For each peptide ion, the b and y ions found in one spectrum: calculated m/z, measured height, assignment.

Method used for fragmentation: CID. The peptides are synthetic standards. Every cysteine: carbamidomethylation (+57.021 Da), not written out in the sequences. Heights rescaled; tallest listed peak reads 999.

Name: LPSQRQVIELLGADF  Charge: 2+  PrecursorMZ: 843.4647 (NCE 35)
281.113, 53 = y2
298.176, 3 = b3
352.150, 10 = y3
405.235, 15 = b7²⁺
409.172, 55 = y4
426.235, 5 = b4
461.777, 14 = b8²⁺
522.256, 131 = y5
526.298, 219 = b9²⁺
582.336, 66 = b5
582.840, 377 = b10²⁺
630.851, 43 = y11²⁺
635.340, 111 = y6
639.382, 164 = b11²⁺
667.893, 94 = b12²⁺
694.880, 56 = y12²⁺
703.412, 195 = b13²⁺
710.394, 71 = b6
738.396, 25 = y13²⁺
760.925, 999 = b14²⁺
764.383, 133 = y7
786.923, 50 = y14²⁺
809.463, 251 = b7
877.467, 52 = y8
922.547, 359 = b8
976.535, 12 = y9
1051.589, 288 = b9
1104.594, 12 = y10
1164.674, 358 = b10
1260.695, 21 = y11
1277.758, 330 = b11
1334.779, 29 = b12
1388.753, 5 = y12
1405.816, 16 = b13
1475.785, 18 = y13
1520.843, 2 = b14
1572.838, 2 = y14

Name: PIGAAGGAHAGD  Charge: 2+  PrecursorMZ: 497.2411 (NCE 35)
191.066, 9 = y2
211.144, 163 = b2
262.103, 26 = y3
264.114, 3 = y6²⁺
268.166, 81 = b3
328.143, 8 = y8²⁺
339.203, 131 = b4
366.693, 151 = b9²⁺
392.173, 14 = y10²⁺
399.162, 53 = y4
402.212, 211 = b10²⁺
410.240, 153 = b5
430.722, 495 = b11²⁺
448.715, 35 = y11²⁺
467.261, 47 = b6
470.199, 39 = y5
524.283, 10 = b7
527.221, 41 = y6
584.242, 301 = y7
595.320, 37 = b8
655.279, 287 = y8
726.317, 67 = y9
732.379, 100 = b9
783.338, 999 = y10
803.416, 7 = b10
860.437, 18 = b11
896.422, 56 = y11

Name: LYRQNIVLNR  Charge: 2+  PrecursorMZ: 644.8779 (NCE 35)
277.155, 73 = b2
289.162, 119 = y2
338.182, 21 = b5²⁺
394.724, 25 = b6²⁺
402.246, 359 = y3
428.754, 9 = y7²⁺
433.256, 346 = b3
444.259, 31 = b7²⁺
501.314, 578 = y4
506.804, 238 = y8²⁺
557.822, 20 = b9²⁺
561.314, 77 = b4
588.336, 182 = y9²⁺
614.398, 385 = y5
675.357, 201 = b5
728.441, 510 = y6
788.441, 426 = b6
856.500, 999 = y7
887.510, 896 = b7
1000.594, 496 = b8
1012.601, 10 = y8
1114.637, 660 = b9

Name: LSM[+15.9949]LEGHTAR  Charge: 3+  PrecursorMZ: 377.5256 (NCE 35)
123.582, 1 = y2²⁺
174.106, 5 = y3²⁺
175.119, 6 = y1
201.123, 87 = b2
242.635, 14 = y4²⁺
246.156, 11 = y2
271.146, 120 = y5²⁺
335.667, 38 = y6²⁺
347.204, 46 = y3
348.159, 25 = b3
392.687, 205 = b7²⁺
443.210, 4 = b8²⁺
461.243, 8 = b4
465.727, 741 = y8²⁺
484.263, 7 = y4
509.243, 999 = y9²⁺
541.284, 30 = y5
590.285, 19 = b5
647.307, 1 = b6
670.327, 23 = y6
783.411, 13 = y7
784.366, 5 = b7